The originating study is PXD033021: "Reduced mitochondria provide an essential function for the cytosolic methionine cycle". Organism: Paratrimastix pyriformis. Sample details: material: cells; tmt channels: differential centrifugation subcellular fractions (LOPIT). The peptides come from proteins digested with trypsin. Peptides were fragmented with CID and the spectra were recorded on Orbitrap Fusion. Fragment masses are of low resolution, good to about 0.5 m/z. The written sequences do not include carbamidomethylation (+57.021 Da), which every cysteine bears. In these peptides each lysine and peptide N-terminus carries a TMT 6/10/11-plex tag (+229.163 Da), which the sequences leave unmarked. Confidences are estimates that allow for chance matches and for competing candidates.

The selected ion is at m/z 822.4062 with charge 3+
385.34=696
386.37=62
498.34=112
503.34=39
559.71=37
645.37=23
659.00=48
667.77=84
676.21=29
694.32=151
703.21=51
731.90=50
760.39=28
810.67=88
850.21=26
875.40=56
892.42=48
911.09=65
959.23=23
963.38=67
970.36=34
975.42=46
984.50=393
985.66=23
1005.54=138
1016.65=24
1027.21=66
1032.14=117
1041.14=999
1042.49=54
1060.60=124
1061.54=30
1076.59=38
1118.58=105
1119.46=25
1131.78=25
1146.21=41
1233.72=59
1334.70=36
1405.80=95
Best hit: NCCLDILDTAGQDDFIPLR
Reliability: 99%
Close rivals: n/a
PTMs: only the fixed ones
Chemical formula: C102[13C]4H170N27[15N]O35S2
Monoisotopic mass: 2464.1929 Da
Precursor error: +1.6 ppm
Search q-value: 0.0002
Measured neutral mass: 2464.197 Da
Interpreted peaks: 385.34 = y3; 498.34 = y4; 645.37 = y5; 1060.60 = y9; 892.42 = b5; 1005.54 = b6; 1118.58 = b7; 1233.72 = b8; 1334.70 = b9; 667.77 = b9²⁺; 1405.80 = b10; 731.90 = b11²⁺; 911.09 = b14²⁺; 984.50 = b15²⁺; 1041.14 = b16²⁺; 1146.21 = b18²⁺; 659.00 = b9-H2O²⁺; 694.32 = b10-H2O²⁺; 1032.14 = b16-H2O²⁺; 386.37 = y3+i; 1119.46 = b7+i